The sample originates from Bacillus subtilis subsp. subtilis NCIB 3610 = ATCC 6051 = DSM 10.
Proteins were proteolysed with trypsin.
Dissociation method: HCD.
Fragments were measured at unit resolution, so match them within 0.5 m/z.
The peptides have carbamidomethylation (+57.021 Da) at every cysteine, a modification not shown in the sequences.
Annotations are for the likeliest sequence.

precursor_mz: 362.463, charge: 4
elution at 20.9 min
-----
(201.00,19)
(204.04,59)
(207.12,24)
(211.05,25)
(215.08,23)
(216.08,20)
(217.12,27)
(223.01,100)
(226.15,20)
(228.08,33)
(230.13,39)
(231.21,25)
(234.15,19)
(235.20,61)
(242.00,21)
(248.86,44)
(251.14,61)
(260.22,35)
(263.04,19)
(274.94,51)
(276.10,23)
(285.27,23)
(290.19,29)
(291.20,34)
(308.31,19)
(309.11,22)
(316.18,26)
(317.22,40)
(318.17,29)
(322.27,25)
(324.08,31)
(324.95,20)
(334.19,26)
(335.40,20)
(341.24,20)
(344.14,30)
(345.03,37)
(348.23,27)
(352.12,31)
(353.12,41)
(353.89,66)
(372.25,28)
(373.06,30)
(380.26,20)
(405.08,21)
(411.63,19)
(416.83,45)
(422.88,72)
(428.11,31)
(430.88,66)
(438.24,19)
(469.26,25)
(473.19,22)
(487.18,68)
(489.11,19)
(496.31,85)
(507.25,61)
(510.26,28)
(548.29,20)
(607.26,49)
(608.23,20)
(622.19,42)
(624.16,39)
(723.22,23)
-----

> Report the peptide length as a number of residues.
The peptide has 12 residues.

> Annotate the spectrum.
y2 260.22
y4 510.26
b2 215.08
b8^2 469.26
b3-H2O 334.19
b3 or b6^2 352.12
y6^2 or y3 373.06
y9^2 or b5-H2O 548.29

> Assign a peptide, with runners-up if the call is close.
TIHITHPHHLIK
Assignment confidence: fairly confident

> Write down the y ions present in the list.
y2 and y4.

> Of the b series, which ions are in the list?
b2 and b8.

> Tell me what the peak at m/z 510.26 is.
m/z 510.26 is labelled y4, which refers to the last 4 residues (HLIK), charge 1+.

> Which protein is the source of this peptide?
Bifunctional riboflavin kinase/FMN adenylyltransferase (ribC, P54575), residues 3 to 14.